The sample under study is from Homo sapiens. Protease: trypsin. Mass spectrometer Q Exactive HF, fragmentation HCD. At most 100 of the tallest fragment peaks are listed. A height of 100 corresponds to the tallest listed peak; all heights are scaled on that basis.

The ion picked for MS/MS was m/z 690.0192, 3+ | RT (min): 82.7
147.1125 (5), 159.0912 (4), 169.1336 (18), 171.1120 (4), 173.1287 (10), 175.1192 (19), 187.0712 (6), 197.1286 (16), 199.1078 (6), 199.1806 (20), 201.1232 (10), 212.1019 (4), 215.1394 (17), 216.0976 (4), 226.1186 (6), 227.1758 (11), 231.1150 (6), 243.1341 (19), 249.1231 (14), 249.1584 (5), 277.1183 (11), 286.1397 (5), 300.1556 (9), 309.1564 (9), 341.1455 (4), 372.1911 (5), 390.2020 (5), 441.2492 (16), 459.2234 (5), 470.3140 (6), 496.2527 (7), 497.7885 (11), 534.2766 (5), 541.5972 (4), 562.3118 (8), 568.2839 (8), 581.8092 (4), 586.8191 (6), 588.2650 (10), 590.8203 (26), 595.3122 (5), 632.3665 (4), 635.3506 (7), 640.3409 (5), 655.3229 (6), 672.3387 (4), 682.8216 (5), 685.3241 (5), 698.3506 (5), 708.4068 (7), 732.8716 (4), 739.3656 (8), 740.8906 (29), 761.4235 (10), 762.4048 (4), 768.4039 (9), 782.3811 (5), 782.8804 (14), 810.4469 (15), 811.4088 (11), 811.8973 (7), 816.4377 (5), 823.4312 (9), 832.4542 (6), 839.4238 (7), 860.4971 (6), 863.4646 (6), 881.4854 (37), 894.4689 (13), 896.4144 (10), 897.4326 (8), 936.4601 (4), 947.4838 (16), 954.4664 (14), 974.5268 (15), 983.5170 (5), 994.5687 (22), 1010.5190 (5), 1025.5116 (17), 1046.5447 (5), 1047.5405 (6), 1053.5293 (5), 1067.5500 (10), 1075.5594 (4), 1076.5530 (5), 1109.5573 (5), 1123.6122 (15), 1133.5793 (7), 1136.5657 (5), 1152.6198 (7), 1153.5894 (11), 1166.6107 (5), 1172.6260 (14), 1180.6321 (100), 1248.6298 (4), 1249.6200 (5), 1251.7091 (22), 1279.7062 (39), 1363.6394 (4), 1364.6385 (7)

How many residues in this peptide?
A total of 18 residues.

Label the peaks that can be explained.
175.1192	y1 +R
632.3665	y5
761.4235	y6 +E
860.4971	y7 +V
974.5268	y8 +N
1075.5594	y9 +T
1172.6260	y10 +P
586.8191	y10^2+
740.8906	y13^2+ +PPN
936.4601	y16^2+ +FDE
197.1286	b2 +PV
459.2234	b4 +FD
588.2650	b5 +E
685.3241	b6 +P
782.3811	b7 +P
896.4144	b8 +N
169.1336	a2

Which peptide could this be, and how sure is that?
PVFDEPPNPTNVEESLKR (confidence 0.99)

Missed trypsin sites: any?
The sequence shows 1: after K17.